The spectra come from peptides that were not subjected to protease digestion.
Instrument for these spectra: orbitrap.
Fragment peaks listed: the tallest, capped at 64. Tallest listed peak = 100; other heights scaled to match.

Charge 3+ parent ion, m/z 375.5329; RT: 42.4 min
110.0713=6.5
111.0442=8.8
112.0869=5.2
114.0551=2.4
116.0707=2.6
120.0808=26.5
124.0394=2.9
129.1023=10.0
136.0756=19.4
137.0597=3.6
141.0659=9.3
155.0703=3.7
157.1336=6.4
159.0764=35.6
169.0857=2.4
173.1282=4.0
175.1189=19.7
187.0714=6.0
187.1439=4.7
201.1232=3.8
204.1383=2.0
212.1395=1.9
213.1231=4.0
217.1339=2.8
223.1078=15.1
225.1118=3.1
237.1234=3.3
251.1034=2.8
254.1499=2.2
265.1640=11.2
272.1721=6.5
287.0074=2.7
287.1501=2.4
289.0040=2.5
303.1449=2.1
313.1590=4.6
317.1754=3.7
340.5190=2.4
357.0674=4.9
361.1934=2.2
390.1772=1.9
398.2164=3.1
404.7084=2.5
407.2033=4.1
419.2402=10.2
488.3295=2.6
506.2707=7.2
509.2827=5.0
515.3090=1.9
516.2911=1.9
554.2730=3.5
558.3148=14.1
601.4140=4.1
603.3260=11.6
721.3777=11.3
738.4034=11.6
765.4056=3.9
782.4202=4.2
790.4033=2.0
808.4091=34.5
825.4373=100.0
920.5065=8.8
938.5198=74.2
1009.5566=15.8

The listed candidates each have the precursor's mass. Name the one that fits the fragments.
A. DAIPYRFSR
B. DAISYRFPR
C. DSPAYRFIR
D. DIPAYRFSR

Which one? B, DAISYRFPR. Tally of matched b and y ions: 5 for A, 8 for B, 2 for C and 2 for D.

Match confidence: 99%
Annotation:
imm R-NH3: 112.09
imm F: 120.08
imm Y: 136.08
a2+: 159.08
internal IS-CO: 173.13
y1+: 175.12
b2+: 187.07
internal IS: 201.12
internal SY-CO: 223.11
internal SY: 251.10
y2+: 272.17
y5-NH3++: 361.19
y6-NH3++: 404.71
internal SYR: 407.20
y3+: 419.24
internal SYRF: 554.27
y4-NH3+: 558.31
y5-NH3+: 721.38
y5+: 738.40
y6-NH3+: 808.41
y6+: 825.44
y7-H2O+: 920.51
y7+: 938.52
y8+: 1009.56